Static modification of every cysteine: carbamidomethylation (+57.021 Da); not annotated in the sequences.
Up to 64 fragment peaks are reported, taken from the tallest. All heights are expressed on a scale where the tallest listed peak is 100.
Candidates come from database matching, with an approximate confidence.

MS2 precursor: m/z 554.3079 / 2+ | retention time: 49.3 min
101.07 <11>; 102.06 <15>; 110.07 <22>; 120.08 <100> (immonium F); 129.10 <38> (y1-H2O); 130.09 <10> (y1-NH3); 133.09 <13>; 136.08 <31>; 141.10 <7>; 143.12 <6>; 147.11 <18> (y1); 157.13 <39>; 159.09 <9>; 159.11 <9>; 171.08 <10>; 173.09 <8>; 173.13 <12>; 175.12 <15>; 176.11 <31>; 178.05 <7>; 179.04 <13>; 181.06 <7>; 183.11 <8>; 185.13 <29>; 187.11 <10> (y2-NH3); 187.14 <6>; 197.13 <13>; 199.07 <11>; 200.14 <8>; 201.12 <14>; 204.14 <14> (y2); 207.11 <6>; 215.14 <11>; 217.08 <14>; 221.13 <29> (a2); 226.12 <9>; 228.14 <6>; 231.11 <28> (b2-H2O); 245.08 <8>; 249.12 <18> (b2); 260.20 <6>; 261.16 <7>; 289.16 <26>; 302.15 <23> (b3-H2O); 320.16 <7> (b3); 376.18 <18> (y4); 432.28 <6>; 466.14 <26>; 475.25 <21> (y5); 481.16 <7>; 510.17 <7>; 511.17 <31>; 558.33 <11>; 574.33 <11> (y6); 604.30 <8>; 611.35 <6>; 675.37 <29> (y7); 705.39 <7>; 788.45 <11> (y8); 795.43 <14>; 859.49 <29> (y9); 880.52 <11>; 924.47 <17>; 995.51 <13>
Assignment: FTALTVVGDGK
Confidence in the match: firm
Formula: C50H82N12O16; Theoretical neutral mass: 1106.5972 Da; Backbone bonds with an ion: 8 of 10; Measured neutral mass: 1106.601 Da; Termini: one end was not made by the enzyme

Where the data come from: Enzymatic digestion was performed using trypsin. Fragmentation by HCD; spectra measured on Q Exactive.